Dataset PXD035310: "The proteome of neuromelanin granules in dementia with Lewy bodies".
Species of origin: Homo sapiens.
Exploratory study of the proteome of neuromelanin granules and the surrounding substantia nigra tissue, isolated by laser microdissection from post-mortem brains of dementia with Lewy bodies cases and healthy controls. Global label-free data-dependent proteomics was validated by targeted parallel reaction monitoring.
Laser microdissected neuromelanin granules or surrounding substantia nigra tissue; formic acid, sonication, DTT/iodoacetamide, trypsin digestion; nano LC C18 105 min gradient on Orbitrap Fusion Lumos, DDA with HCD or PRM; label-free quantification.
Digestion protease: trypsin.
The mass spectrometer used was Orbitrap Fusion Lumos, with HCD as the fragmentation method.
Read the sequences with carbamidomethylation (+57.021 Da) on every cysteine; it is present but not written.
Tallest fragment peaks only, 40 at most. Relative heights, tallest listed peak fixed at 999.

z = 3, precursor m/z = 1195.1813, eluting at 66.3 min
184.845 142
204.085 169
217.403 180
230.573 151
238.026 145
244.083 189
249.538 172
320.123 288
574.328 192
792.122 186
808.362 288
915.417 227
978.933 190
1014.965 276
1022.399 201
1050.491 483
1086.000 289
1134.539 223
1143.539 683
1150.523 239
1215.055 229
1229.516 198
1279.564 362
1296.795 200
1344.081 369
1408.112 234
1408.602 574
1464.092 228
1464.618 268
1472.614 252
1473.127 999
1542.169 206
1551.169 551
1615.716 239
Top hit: not identified
Precursor neutral mass: 3582.522 Da